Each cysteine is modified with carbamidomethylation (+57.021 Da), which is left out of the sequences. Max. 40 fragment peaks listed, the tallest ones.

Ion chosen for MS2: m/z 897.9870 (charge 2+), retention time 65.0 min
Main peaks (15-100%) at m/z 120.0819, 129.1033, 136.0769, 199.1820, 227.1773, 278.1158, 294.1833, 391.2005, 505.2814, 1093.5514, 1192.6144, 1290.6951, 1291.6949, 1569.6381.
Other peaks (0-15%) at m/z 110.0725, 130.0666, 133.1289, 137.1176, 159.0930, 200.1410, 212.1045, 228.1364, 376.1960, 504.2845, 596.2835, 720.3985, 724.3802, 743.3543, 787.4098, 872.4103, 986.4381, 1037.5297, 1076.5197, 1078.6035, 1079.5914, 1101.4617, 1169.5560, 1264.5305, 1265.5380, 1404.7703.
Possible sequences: {"YNLIVVGRYPDPNFK": "secure"}
Modified residues: none
Calculated mass: 1793.9465 Da
Error: +7.2 ppm
Cleavages seen: 8 of 14
Protein match: DNA damage-binding protein 2 (DDB2, Q92466)
Location: 348-362
Protein's organism: Homo sapiens
Neutral mass: 1793.959 Da
Ions assigned:
505.2814 y4
1291.6949 y11
1290.6951 b11
278.1158 b2
391.2005 b3
199.1820 internal LI-CO
136.0769 Imm-Y
1192.6144 y10
227.1773 internal LI
294.1833 y2
120.0819 Imm-F
1093.5514 y9
129.1033 y1-H2O
1404.7703 y12
504.2845 b4
212.1045 internal PN
228.1364 internal NL
1078.6035 b9
200.1410 internal NL-CO
1076.5197 y9-NH3

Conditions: The sample analysed here came from Homo sapiens. Sample details: extract: whole proteome; method: triplex SILAC (light/medium/heavy), basic reversed-phase fractionation, Q Exactive; silac mix: light DMSO, medium lenalidomide 1 uM, heavy lenalidomide 10 uM; fraction: 18. Proteolysis: trypsin. Precursors were fragmented using HCD.